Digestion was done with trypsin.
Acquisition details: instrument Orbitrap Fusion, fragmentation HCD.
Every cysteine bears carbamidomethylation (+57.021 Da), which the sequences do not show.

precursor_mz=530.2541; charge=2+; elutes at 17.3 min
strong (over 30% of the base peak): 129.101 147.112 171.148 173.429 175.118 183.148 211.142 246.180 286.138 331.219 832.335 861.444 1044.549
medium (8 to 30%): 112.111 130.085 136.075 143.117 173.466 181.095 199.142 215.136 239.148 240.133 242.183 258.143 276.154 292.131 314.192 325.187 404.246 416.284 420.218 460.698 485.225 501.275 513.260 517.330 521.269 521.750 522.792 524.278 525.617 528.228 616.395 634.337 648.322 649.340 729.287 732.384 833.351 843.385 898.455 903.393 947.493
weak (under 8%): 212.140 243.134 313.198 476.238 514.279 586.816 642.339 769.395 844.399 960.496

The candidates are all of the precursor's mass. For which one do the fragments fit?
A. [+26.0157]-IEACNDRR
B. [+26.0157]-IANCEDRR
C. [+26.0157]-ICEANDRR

B; [+26.0157]-IANCEDRR. Matched b and y fragment ions: 4 for A, 7 for B and 4 for C.

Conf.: probable
Marked peaks:
a1	112.111
y1	175.118
a2	183.148
b2	211.142
y2-17	314.192
b3	325.187
y2	331.219
y7(2+)	460.698
b4	485.225
precursor-17(2+)	521.750
b6	729.287
y6-17	832.335